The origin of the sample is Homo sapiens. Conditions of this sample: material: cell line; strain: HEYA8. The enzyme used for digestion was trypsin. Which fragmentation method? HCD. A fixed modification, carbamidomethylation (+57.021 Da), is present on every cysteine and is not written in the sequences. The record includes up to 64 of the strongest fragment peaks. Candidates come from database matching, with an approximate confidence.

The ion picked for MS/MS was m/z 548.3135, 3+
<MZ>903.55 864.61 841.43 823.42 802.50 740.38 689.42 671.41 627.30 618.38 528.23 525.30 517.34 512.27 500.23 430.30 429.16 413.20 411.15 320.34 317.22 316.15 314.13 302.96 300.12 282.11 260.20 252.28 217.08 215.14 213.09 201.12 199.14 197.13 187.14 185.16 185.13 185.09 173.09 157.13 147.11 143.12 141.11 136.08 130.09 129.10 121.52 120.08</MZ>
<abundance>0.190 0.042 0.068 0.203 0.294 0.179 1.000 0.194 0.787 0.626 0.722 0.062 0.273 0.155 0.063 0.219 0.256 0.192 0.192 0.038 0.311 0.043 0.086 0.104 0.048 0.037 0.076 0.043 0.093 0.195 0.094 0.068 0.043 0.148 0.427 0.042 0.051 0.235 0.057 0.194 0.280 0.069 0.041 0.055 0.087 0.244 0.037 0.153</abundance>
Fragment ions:
y1-H2O: 129.10
y1-NH3: 130.09
y1: 147.11
LA-CO internal: 157.13
AT internal: 173.09
a2: 185.09
LA internal: 185.13
IT-CO internal: 187.14
IT-H2O internal: 197.13
VV internal: 199.14
SL internal: 201.12
b2: 213.09
IT internal: 215.14
SE internal: 217.08
y2: 260.20
b3-H2O: 282.11
b3: 300.12
PSE internal: 314.13
SEV internal: 316.15
y3: 317.22
b4-H2O: 411.15
PSEV internal: 413.20
b4: 429.16
y4: 430.30
PSEVV internal: 512.27
y5: 517.34
b5: 528.23
y6: 618.38
b6: 627.30
y7-H2O: 671.41
y7: 689.42
b7: 740.38
y8: 802.50
b8-H2O: 823.42
b8: 841.43
y9: 903.55
Best match: DPSEVVITLATSLGLK
How sure: very high, 99%
Molecular formula: C73H127N17O25
Precursor mass error: -0.1 ppm
Share of listed intensity explained: 92%
Bonds covered: 14 of 15
Taxon: Homo sapiens
Neutral mass: 1641.919 Da
Stretches of unproven order: D1-P2